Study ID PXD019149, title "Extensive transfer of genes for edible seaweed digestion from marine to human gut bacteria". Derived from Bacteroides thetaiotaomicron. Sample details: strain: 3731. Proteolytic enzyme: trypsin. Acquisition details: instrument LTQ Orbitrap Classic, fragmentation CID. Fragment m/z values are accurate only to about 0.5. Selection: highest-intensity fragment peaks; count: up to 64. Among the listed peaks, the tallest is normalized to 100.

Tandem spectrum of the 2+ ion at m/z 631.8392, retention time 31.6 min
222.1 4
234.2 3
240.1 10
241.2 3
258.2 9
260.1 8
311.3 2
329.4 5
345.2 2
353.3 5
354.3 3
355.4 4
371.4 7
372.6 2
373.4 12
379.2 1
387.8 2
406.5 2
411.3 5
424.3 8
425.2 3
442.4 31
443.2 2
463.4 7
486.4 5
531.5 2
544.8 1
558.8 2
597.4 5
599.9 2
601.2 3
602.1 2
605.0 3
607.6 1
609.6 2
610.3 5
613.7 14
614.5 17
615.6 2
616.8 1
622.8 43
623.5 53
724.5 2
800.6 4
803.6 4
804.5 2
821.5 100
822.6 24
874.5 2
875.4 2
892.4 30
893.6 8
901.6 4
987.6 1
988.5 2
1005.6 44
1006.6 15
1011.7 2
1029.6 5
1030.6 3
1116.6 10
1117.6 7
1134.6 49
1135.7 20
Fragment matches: 234.2 y2 | 240.1 b2-H2O | 258.2 b2 | 345.2 y3-NH3 | 353.3 b3-H2O | 371.4 b3 | 411.3 y7^2 | 424.3 b4-H2O | 442.4 b4 | 443.2 b4 iso1 | 463.4 y4 | 610.3 y5 | 622.8 prec-H2O^2 | 724.5 y6 | 800.6 b7 | 803.6 y7-H2O | 821.5 y7 | 822.6 y7 iso1 | 874.5 y8-H2O | 892.4 y8 | 893.6 y8 iso1 | 901.6 b8 | 1005.6 y9 | 1006.6 y9 iso1 | 1029.6 b9 | 1030.6 b9 iso1 | 1116.6 b10 | 1134.6 y10 | 1135.7 y10 iso1
Match: KELAPNFTQSK
Confidence in the match: very strong, 99%
Next best: -
Theoretical neutral mass: 1261.6667 Da
Intensity explained: 72%
Bond coverage: 10 of 10
Protein match: Small ribosomal subunit protein uS3 (rpsC, Q8A482)
Location: 210-220
Taxon: Bacteroides thetaiotaomicron
Order not fixed by the main ion series: none